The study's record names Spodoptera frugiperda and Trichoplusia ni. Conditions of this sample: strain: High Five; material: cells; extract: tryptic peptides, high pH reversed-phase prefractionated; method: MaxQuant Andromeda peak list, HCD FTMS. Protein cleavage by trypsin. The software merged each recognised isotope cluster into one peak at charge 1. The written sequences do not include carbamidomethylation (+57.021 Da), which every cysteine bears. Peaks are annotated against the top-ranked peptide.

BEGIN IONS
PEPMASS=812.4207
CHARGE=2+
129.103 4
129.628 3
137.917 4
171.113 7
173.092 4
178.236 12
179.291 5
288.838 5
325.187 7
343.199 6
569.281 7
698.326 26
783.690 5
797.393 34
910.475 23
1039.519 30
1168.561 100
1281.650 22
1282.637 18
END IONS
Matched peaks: 569.281 (y4); 698.326 (y5); 797.393 (y6); 910.475 (y7); 1039.519 (y8); 1168.561 (y9); 1281.650 (y10); 171.113 (b2); 343.199 (b4); 325.187 (b4-H2O); 173.092 (int AT)
Peptide: VATAIEELVEEHQR
Reliability: very strong, 99%
Error: +0.3 ppm; Intensity explained: 82%; Bond coverage: 8 of 13; From protein: Transmembrane protein 68 isoform X1 (LOC113494290, A0A7E5VJ55); Location: 323-336; Protein's organism: Trichoplusia ni; Neutral mass: 1622.827 Da; Stretches of unproven order: V1-A2, T3-A4, E11-R14